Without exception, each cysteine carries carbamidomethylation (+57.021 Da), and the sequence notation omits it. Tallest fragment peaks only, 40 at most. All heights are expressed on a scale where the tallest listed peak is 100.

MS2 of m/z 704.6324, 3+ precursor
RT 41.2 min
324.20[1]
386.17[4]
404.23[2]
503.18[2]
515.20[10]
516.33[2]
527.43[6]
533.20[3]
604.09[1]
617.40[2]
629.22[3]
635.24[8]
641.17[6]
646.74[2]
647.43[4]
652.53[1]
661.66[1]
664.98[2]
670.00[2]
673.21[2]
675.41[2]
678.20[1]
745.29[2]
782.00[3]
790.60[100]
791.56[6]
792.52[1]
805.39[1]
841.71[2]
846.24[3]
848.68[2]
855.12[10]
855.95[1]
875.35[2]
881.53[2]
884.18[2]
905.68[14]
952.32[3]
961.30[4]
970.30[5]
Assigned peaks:
503.18 → y4
790.60 → y13++
527.43 → y13+++
855.12 → y14++ +E
905.68 → y15++ +T
533.20 → b4
386.17 → b3-H2O
515.20 → b4-H2O
516.33 → b4-H2O 13C
Peptide: [Acetyl]-METEPDQEHLDQNPCAR (90%)
Mods: acetylation on the N-terminus; Calculated mass: 2110.8684 Da; Share of listed intensity explained: 66%; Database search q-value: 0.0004; Residues the ladder does not order: M1-E2, P5-N13, P14-R17

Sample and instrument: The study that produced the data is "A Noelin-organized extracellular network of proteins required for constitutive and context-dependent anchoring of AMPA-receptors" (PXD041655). Species listed for the study: Mus musculus and Rattus norvegicus. Sample details: method: Orbitrap Elite, nanoLC-MS/MS, CID top-10, positive; genotype: Noelin-1 knockout; treatment: affinity purification with anti-Noelin-1 antibody (commercial). The sample was digested using trypsin. Which fragmentation method? CID. Fragment m/z values are accurate only to about 0.5.